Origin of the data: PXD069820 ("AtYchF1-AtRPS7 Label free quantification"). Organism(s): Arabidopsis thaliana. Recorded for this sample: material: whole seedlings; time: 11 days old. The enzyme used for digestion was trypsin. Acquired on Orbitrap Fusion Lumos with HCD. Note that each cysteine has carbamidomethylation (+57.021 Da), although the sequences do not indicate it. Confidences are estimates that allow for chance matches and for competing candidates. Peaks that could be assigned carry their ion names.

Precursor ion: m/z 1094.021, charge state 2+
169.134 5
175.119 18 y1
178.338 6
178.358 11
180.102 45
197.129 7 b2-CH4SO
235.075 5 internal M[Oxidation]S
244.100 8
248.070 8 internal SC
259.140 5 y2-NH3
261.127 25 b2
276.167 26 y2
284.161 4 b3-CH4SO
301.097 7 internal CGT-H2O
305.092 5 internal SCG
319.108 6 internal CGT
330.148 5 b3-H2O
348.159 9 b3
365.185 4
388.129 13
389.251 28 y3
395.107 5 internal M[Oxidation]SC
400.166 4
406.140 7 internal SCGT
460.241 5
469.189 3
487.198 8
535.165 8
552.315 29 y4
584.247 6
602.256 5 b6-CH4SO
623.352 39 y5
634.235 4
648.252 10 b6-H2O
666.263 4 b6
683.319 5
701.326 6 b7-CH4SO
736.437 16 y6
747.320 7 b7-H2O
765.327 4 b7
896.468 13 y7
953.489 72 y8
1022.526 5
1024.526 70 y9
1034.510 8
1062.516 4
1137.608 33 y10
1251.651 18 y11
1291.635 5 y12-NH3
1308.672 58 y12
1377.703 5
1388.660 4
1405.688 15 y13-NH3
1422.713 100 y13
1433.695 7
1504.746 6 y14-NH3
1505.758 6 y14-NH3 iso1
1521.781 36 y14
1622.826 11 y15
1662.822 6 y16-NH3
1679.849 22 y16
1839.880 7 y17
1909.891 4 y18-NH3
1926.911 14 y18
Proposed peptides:
- LM[Oxidation]SCGTVNGNLAGCIAYLTR, probability 99%
Molecular formula: C90H151N27O30S3
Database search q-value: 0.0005
Observed mass: 2186.027 Da
Peptide ends: one end was not made by the enzyme